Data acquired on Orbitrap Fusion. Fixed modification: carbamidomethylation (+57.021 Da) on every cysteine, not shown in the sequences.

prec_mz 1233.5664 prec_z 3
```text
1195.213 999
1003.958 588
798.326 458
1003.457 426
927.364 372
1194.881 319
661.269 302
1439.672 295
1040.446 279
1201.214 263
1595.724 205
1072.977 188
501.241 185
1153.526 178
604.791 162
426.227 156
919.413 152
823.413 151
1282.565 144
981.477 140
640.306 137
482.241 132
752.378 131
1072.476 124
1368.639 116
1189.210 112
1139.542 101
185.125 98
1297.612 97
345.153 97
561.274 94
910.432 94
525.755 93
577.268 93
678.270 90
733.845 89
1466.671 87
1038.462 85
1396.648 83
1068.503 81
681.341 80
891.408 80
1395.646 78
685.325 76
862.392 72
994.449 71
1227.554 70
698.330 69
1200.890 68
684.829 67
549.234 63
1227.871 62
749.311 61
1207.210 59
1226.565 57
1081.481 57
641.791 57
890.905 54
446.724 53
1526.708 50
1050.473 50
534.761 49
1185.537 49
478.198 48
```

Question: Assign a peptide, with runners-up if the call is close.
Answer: R[+10.0083]STAPSAAASASASAAASS[+79.9663]PAGGGAEALELLEHCGVCR[+10.0083]
Assignment confidence: 98%
Could also be: n/a

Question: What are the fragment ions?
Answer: 1003.958 [y19^2 isotope]; 798.326 [y6]; 1003.457 [y19^2]; 927.364 [y7]; 661.269 [y5]; 1439.672 [b17]; 1040.446 [y8]; 1201.214 [precursor-H3PO4^3 isotope]; 1595.724 [y13]; 501.241 [y4]; 1153.526 [y9]; 604.791 [b14-H2O^2]; 426.227 [b4]; 919.413 [y17^2]; 823.413 [b9]; 1282.565 [y10]; 981.477 [b11]; 640.306 [b15-H2O^2]; 482.241 [b11-H2O^2]; 752.378 [b8]; 1368.639 [b16]; 1139.542 [b13]; 185.125 [y1]; 1297.612 [b15]; 345.153 [y2]; 561.274 [b13-H2O^2]; 910.432 [b10]; 525.755 [b12-H2O^2]; 577.268 [y9^2]; 733.845 [y12^2]; 1466.671 [y12]; 1396.648 [y11 isotope]; 1068.503 [b12]; 681.341 [b7]; 891.408 [y16^2 isotope]; 1395.646 [y11]; 685.325 [b16^2 isotope]; 862.392 [y15^2]; 994.449 [y19-H2O^2]; 1227.554 [precursor-H2O^3]; 698.330 [y11^2]; 1200.890 [precursor-H3PO4^3]; 684.829 [b16^2]; 1227.871 [precursor-NH3^3]; 1226.565 [b14]; 1081.481 [y21-H3PO4^2]; 641.791 [y10^2]; 890.905 [y16^2]; 446.724 [b10-H2O^2]; 1526.708 [b18]; 534.761 [b12^2]

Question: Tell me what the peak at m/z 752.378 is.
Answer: Identity of m/z 752.378: b8 - the first 8 residues (RSTAPSAA), charge 1+.

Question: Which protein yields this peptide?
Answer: Transcription intermediary factor 1-beta (TRIM28, Q13263), residues 32 to 69.